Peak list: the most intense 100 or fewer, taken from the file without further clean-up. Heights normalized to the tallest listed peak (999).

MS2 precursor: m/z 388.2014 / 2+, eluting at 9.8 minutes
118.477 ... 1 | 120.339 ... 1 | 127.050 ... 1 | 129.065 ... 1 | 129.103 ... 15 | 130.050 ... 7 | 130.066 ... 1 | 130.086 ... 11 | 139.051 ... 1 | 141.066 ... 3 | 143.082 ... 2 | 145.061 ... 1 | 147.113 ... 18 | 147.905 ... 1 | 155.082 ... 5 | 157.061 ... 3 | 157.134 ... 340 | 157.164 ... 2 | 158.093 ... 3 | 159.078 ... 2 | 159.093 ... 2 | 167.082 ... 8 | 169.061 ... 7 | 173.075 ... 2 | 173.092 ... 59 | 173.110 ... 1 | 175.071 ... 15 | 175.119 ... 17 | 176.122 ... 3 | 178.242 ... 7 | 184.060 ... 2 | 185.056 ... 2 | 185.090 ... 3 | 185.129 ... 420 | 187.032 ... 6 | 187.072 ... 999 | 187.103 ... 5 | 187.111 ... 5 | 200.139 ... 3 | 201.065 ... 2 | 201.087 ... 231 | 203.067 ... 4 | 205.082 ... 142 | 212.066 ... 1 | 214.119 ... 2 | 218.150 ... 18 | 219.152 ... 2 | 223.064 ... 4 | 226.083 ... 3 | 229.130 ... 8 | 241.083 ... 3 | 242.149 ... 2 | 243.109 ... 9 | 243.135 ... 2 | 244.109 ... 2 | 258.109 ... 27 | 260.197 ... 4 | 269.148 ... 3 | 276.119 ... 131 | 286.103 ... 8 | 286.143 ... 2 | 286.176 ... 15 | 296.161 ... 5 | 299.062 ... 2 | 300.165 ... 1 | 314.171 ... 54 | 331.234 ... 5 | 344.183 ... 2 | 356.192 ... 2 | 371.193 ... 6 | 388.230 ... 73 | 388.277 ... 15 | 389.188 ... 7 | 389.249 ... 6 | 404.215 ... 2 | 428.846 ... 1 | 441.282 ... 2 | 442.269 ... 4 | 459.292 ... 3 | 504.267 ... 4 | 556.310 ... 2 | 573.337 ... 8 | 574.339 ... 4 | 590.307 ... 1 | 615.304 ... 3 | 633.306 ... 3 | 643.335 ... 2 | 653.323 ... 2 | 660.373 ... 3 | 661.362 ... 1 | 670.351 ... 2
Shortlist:
- DSNQIAK, probability 90%
Formula: C31H54N10O13 | Precursor error: +1.4 ppm
Labelled peaks:
147.11  y1
218.15  y2
331.23  y3
459.29  y4
573.34  y5
660.37  y6
203.07  b2
129.10  y1-H2O
130.09  y1-NH3
200.14  y2-H2O
441.28  y4-H2O
442.27  y4-NH3
556.31  y5-NH3
643.34  y6-NH3
185.06  b2-H2O
175.07  a2
219.15  y2 M+1
574.34  y5 M+1

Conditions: Sampled organism(s): Moorella thermoacetica ATCC 39073. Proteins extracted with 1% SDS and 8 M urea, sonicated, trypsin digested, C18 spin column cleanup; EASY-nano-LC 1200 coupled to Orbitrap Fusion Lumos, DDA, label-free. Sample conditions: strain: ATCC 39073. The proteins were cleaved with trypsin. How were the spectra acquired? On Orbitrap Fusion Lumos, using HCD.